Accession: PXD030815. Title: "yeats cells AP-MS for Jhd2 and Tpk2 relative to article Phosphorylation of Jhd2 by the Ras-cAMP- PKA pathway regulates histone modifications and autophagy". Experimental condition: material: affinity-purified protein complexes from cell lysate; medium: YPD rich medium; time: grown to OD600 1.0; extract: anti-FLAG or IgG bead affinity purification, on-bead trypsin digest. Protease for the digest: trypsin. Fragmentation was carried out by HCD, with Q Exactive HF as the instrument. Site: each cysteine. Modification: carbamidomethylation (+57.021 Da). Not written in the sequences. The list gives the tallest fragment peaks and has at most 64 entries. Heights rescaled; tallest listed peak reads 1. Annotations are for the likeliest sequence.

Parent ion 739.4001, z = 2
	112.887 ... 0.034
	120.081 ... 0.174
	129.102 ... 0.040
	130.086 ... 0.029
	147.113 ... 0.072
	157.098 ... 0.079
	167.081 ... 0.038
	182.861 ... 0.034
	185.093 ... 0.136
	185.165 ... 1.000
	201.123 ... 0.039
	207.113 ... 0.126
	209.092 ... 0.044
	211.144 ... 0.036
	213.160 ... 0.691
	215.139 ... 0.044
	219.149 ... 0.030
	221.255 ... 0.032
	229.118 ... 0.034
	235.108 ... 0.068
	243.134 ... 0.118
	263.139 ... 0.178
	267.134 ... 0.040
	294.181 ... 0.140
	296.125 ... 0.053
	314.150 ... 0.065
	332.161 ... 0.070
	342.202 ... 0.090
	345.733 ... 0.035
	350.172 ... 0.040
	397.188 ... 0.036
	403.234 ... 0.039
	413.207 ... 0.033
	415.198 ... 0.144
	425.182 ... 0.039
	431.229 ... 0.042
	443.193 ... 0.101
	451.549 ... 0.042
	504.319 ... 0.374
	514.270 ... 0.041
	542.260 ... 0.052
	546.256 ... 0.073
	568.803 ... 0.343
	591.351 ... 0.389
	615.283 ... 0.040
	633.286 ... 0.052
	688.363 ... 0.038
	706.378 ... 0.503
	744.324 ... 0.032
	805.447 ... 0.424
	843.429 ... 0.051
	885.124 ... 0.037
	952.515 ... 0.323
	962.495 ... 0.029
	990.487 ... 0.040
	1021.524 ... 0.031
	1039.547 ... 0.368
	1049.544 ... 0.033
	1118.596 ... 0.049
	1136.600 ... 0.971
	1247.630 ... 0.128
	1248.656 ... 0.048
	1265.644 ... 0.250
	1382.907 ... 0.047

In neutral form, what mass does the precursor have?
That works out to 1476.786 Da: (m/z − 1.00728) × 2.

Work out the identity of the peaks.
147.11 -> y1, 294.18 -> y2, 504.32 -> y4, 591.35 -> y5, 706.38 -> y6, 805.45 -> y7, 952.52 -> y8, 1039.55 -> y9, 1136.60 -> y10, 568.80 -> y10^2, 1265.64 -> y11, 213.16 -> b2, 342.20 -> b3, 129.10 -> y1-H2O, 130.09 -> y1-NH3, 688.36 -> y6-H2O, 1118.60 -> y10-H2O, 1247.63 -> y11-H2O, 185.17 -> a2, 157.10 -> internal PS-CO, 167.08 -> internal PS-H2O, 185.09 -> internal PS, 207.11 -> internal SF-CO, 211.14 -> internal PL, 215.14 -> internal IE-CO, 235.11 -> internal SF, 243.13 -> internal IE, 314.15 -> internal PSF-H2O, 332.16 -> internal PSF, 413.21 -> internal DSPL, 431.23 -> internal PSFV, 546.26 -> internal PSFVD, 633.29 -> internal PSFVDS, 120.08 -> immonium F

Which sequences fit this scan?
VIEPSFVDSPLFK (confident)

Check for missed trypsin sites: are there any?
Zero missed sites.